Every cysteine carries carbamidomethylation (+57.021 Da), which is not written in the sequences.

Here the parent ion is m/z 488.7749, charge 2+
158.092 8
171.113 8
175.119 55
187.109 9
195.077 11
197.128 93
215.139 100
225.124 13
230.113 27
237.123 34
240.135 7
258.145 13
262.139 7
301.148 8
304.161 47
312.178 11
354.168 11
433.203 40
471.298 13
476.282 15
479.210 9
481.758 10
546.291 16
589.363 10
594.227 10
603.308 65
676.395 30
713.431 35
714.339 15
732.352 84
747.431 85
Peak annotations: y1-NH3+ = 158.09 | y1+ = 175.12 | b2+ = 230.11 | b3+ = 301.15 | y4+ = 476.28 | y5+ = 589.36 | y6+ = 676.40 | y7+ = 747.43
Interpretation: TQASLSTLR - 99%
Elemental formula: C40H73N13O15 | Error: +0.3 ppm | Explained intensity: 26% | Backbone bonds with an ion: 5 of 8 | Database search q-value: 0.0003 | Protein: Probable plasmid partitioning protein (PA1462, G3XCW7) | Protein positions: 193-201 | Organism: Pseudomonas aeruginosa | Precursor neutral mass: 975.535 Da | Order not fixed by the main ion series: T1-Q2, S6-L8

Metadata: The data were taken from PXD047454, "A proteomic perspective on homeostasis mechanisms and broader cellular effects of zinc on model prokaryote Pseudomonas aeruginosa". Source organism: Pseudomonas aeruginosa PAO1. Proteomic study of how zinc availability affects Pseudomonas aeruginosa, comparing cultures grown in M9 minimal medium with or without 14.2 µM added Zn2+. Strain MPAO1 and a cntM knockout unable to make the zinc-complexing metabolite pseudopaline were used, with biological triplicates analysed by both DDA and DIA. Sample details: material: cells; medium: M9 minimal medium; time: 16 h (mid-log phase). Protease for the digest: trypsin. Measured on Q Exactive.